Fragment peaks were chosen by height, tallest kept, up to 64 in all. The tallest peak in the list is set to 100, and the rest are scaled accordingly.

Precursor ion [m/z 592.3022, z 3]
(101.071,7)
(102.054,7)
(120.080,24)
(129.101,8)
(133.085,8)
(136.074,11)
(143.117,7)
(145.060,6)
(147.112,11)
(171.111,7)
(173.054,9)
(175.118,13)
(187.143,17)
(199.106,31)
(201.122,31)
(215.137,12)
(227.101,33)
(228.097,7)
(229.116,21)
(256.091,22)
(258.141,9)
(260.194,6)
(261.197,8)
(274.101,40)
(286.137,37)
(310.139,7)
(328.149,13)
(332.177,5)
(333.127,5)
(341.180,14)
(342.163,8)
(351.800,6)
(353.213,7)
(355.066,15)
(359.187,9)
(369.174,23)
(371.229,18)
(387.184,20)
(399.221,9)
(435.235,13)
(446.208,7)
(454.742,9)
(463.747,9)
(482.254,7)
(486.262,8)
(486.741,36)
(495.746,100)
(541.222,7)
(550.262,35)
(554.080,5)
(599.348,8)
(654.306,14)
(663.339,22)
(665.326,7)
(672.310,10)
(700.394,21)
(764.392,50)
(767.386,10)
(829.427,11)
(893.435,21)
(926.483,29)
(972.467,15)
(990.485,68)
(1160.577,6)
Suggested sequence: GDTLIDGIPETLDM[Oxidation]LR (0.99)
PTMs: oxidation on M14; Elemental formula: C75H127N19O28S; Monoisotopic mass: 1773.8819 Da; Matched intensity: 80%; Cleavages seen: 12 of 15; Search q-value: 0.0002; Observed mass: 1773.885 Da
Peak identities:
- y8^2, 495.746
- y8, 990.485
- y6, 764.392
- b3, 274.101
- IDG internal, 286.137
- y8-H2O^2, 486.741
- y4, 550.262
- PE internal, 227.101
- ID-CO internal, 201.122
- PE-CO internal, 199.106
- y8-CH4SO, 926.483
- b4-H2O, 369.174
- y5, 663.339
- b3-H2O, 256.091
- ID internal, 229.116
- y6-CH4SO, 700.394
- y7, 893.435
- b4, 387.184
- TL-CO internal, 187.143
- y8-H2O, 972.467
- b7-H2O, 654.306
- y3, 435.235
- y1, 175.118
- PET internal, 328.149
- TL internal, 215.137
- b8-H2O, 767.386
- b7, 672.310
- LIDG internal, 399.221
- a4, 359.187
- y8-CH4SO^2, 463.747
- b2, 173.054
- y4-CH4SO, 486.262
- y5-CH4SO, 599.348
- immonium E, 102.054
- b5-H2O, 482.254
- PET-H2O internal, 310.139
- GI internal, 171.111
- GI-CO internal, 143.117
- a2, 145.060
- y10, 1160.577
- y5^2, 332.177

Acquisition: Derived from Marchantia polymorpha. The sample: run type: fraction series; material: thallus with rhizoids; pooled conditions: Tak-1, Tak-2, Mpfer-1, Mpmri-1; extract: strong cation exchange fractionation; fraction: SCX fraction 6. Protein cleavage by trypsin. The instrument was Q Exactive Plus, and the fragmentation method was HCD.